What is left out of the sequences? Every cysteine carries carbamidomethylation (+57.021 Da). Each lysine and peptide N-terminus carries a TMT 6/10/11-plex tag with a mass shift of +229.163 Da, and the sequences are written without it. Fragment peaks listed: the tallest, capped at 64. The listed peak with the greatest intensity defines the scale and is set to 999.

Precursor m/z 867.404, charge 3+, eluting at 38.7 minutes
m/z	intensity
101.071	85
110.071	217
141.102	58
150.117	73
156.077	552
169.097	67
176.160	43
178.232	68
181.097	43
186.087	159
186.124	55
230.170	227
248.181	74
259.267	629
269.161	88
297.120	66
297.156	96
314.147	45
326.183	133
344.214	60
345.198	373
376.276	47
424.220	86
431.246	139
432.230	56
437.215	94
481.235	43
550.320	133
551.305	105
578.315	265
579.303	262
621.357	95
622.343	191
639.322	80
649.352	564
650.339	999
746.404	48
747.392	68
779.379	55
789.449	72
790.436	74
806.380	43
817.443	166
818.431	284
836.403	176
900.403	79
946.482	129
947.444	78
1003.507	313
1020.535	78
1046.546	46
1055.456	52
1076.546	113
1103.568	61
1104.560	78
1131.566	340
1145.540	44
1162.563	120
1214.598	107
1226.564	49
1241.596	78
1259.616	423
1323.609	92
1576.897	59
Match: NSFAPAQGQM(+15.99)PPTQGGM(+15.99)GQQGLH, probability 0.90
Formula: C106[13C]4H171N32[15N]O36S2
Calculated mass: 2599.2110 Da
From protein: Spore coat protein F-like protein YhcQ (yhcQ, P54601)
Protein positions: 195-217
Species: Bacillus subtilis
Neutral mass: 2599.190 Da
What each peak is:
  649.352 b4
  156.077 y1
  1259.616 b10-H2O
  578.315 b3
  230.170 intact tag
  110.071 imm H
  836.403 y9-CH4SO
  817.443 b6
  431.246 b2
  326.183 y3
  550.320 a3
  1162.563 y12-CH4SO
  297.156 int(PAQ)
  621.357 a4
  437.215 y4-NH3
  1323.609 y13
  269.161 y2
  424.220 int(PPTQ)
  101.071 imm Q
  639.322 y6
  900.403 y9
  789.449 a6
  344.214 b1
  779.379 y8-CH4SO
  1226.564 y12
  746.404 b5
  314.147 int(QGQ)

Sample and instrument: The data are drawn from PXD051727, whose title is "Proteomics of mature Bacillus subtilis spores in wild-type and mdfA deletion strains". The biological source of the sample is Bacillus subtilis PY79. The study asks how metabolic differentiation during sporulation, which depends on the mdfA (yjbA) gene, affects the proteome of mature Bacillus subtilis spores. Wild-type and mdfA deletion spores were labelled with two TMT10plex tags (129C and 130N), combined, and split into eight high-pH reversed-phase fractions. Experimental condition: strain: PY79; material: mature spores; extract: high pH reversed-phase peptide fraction; fraction: 2. Proteolysis: trypsin. Measurements were performed with Orbitrap Fusion as the instrument.